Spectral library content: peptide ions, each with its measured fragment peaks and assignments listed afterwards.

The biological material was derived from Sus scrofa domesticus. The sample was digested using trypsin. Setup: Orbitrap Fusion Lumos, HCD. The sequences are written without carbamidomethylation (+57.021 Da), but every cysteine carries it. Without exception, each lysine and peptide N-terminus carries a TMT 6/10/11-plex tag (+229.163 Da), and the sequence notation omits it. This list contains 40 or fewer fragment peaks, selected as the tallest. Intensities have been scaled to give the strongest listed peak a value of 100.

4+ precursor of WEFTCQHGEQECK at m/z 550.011
[
110.071 ... 34.9 imm(H)
120.081 ... 39.5 imm(F)
133.043 ... 10.0 imm(C(cam))
136.076 ... 9.1
175.119 ... 18.5
181.591 ... 13.9
185.056 ... 8.2
195.087 ... 9.1 internal HG
221.103 ... 7.2
229.166 ... 7.5
230.170 ... 100.0 tag ion
241.082 ... 7.8
245.077 ... 12.1
248.180 ... 15.8
306.119 ... 8.0
328.236 ... 8.4
343.253 ... 6.2
376.276 ... 97.4 y1
388.255 ... 9.9 a1
399.273 ... 22.5
416.250 ... 15.1 b1
433.298 ... 8.2
447.313 ... 7.9
498.342 ... 26.8
517.297 ... 11.7 a2
536.306 ... 41.1 y2
545.292 ... 57.3 b2
595.783 ... 10.1
627.384 ... 33.1
638.293 ... 15.6 b8²⁺
664.365 ... 10.5 a3
692.360 ... 17.4 b3
702.813 ... 10.3 b9²⁺
711.325 ... 7.0
728.434 ... 7.7
756.427 ... 52.4
775.401 ... 7.1 b4-H2O
793.408 ... 14.0 b4
953.440 ... 11.3 b5
1081.496 ... 17.9 b6
]
Conf.: 98%

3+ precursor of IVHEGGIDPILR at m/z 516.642
[
110.071 ... 38.5 imm(H)
143.118 ... 2.8
158.092 ... 3.3 y1-NH3
175.119 ... 21.6 y1
183.149 ... 11.0 internal PI-CO
211.144 ... 8.8 internal PI
230.170 ... 24.2 tag ion
268.199 ... 3.2
271.176 ... 8.8 y2-NH3
276.197 ... 8.1
288.203 ... 5.1 y2
290.194 ... 19.8 b3²⁺
311.171 ... 2.9
315.259 ... 13.8 a1
324.228 ... 2.8 internal PIL
340.718 ... 4.1
342.270 ... 4.7
343.254 ... 49.5 b1
354.716 ... 10.3 b4²⁺
376.276 ... 7.4
383.227 ... 14.6 b5²⁺
401.287 ... 3.9 y3
411.737 ... 14.5 b6²⁺
414.328 ... 10.7 a2
441.320 ... 3.5
442.323 ... 90.1 b2
454.282 ... 4.9
481.313 ... 10.0 y4-NH3
498.340 ... 100.0 y4
505.319 ... 2.9
525.793 ... 8.9 b8²⁺
551.387 ... 5.9 a3
579.382 ... 16.3 b3
613.367 ... 5.5 y5
659.356 ... 15.3
663.388 ... 3.7
772.440 ... 2.8
822.468 ... 3.6 b6
840.493 ... 12.3 y8
969.535 ... 4.3 y9
]
Conf.: 99%

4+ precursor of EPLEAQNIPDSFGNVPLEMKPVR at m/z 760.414
[
120.081 ... 7.5 imm(F)
175.119 ... 11.3 y1
185.092 ... 7.3 internal PD-CO
200.103 ... 9.5 internal AQ
213.087 ... 20.7 internal PD
226.082 ... 8.8
230.170 ... 40.8 tag ion
300.119 ... 16.2 internal PDS
331.218 ... 8.2 a1
359.213 ... 33.7 b1
371.240 ... 11.1 y3
376.276 ... 25.4
456.266 ... 17.0 b2
489.360 ... 10.0
506.281 ... 16.2
541.355 ... 8.0 a3
569.350 ... 38.7 b3
573.230 ... 7.1
590.407 ... 12.4
599.862 ... 34.7 y8²⁺
605.350 ... 14.1
618.251 ... 8.7 internal PDSFGN
670.397 ... 8.6 a4
698.392 ... 100.0 b4
721.448 ... 9.0
733.408 ... 11.8
734.928 ... 9.9 y11²⁺
769.429 ... 34.2 b5
790.430 ... 32.2
828.485 ... 13.1 internal PLEMK
851.978 ... 14.2 y13²⁺
859.538 ... 11.3 y5
897.487 ... 29.4 b6
903.514 ... 12.1
958.018 ... 20.9 y15²⁺
1011.530 ... 35.4 b7
1031.572 ... 8.4
1181.691 ... 11.5 y8-NH3
1198.716 ... 80.8 y8
1468.848 ... 7.4 y11
]
Conf.: 99%

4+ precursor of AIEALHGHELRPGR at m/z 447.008
[
110.071 ... 61.2 imm(H)
167.093 ... 14.6 internal HG-CO
175.119 ... 23.2 y1
178.061 ... 9.8
195.088 ... 39.9 internal HG
230.170 ... 26.8 tag ion
253.166 ... 8.3
267.109 ... 8.1 internal HE
269.161 ... 5.3
273.212 ... 12.5 a1
299.693 ... 25.5 y5²⁺
301.207 ... 37.9 b1
312.166 ... 12.0 y3-NH3
314.136 ... 11.4
324.130 ... 15.1 internal GHE
329.193 ... 34.6 y3
353.525 ... 9.5 y9³⁺
354.164 ... 5.5
361.026 ... 7.6
376.276 ... 8.6
386.297 ... 11.8 a2
414.292 ... 41.2 b2
414.761 ... 12.4
432.743 ... 10.5 y7²⁺
442.277 ... 7.5
452.741 ... 5.3 y8-NH3²⁺
461.254 ... 45.7 y8²⁺
515.339 ... 17.6 a3
529.783 ... 14.6 y9²⁺
543.334 ... 100.0 b3
570.263 ... 7.0
571.319 ... 5.7
581.351 ... 11.7 y5-NH3
586.376 ... 12.4 a4
614.371 ... 57.6 b4
667.388 ... 8.6
710.393 ... 15.0 y6-NH3
727.455 ... 12.3 b5
765.399 ... 9.7
904.473 ... 6.1 y8-NH3
]
Conf.: 99%

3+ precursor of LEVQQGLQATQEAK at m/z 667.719
[
110.071 ... 55.6
230.170 ... 92.2 tag ion
343.254 ... 18.4 b1
345.197 ... 41.7
376.276 ... 100.0 y1
434.230 ... 16.7
442.756 ... 21.5
447.313 ... 51.2 y2
457.297 ... 10.1
462.740 ... 17.4
472.297 ... 57.1 b2
473.256 ... 12.2
489.360 ... 50.1
504.259 ... 15.2
505.319 ... 18.8
513.264 ... 20.7
543.371 ... 10.5 a3
558.345 ... 12.5 y3-H2O
571.366 ... 56.2 b3
576.356 ... 45.2 y3
586.340 ... 13.4
588.392 ... 11.9
603.330 ... 16.3
626.419 ... 20.4
631.325 ... 57.8
635.911 ... 13.0
648.841 ... 10.3
687.389 ... 14.6 y4-NH3
699.424 ... 60.7 b4
702.399 ... 23.7
704.414 ... 20.3 y4
730.393 ... 48.8
755.889 ... 15.1
805.462 ... 23.6 y5
827.483 ... 30.2 b5
830.424 ... 11.6
876.499 ... 15.1 y6
884.504 ... 74.6 b6
969.593 ... 11.6 a7
997.588 ... 18.1 b7
]
Conf.: 99%

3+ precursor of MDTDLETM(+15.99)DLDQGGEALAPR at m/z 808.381
[
110.071 ... 10.0
175.119 ... 23.1 y1
201.123 ... 6.2
230.170 ... 45.9 tag ion
244.093 ... 5.3 internal DQ
255.145 ... 17.5 y2-NH3
258.108 ... 5.4 internal GEA
263.069 ... 7.0 internal M(+15.99)D
272.171 ... 27.4 y2
326.182 ... 5.4 y3-NH3
343.209 ... 19.0 y3
364.117 ... 9.3 internal TM(+15.99)D
376.276 ... 13.2
400.276 ... 5.8
426.162 ... 5.8
446.740 ... 15.2
456.293 ... 7.2 y4
466.240 ... 6.2
474.240 ... 8.3
476.238 ... 17.4 b2
527.330 ... 17.1 y5
544.800 ... 7.1
572.324 ... 6.6
577.286 ... 7.3 b3
645.303 ... 5.5
692.312 ... 100.0 b4
713.393 ... 8.8 y7
755.413 ... 12.9
770.414 ... 27.5 y8
777.402 ... 6.3 a5
780.372 ... 5.8
805.396 ... 37.8 b5
881.447 ... 13.1 y9-NH3
898.472 ... 20.2 y9
906.443 ... 9.0 a6
934.438 ... 34.3 b6
1013.499 ... 17.8 y10
1017.474 ... 9.0 b7-H2O
1035.485 ... 6.9 b7
1233.551 ... 5.9 b9-CH4SO
]
Conf.: 99%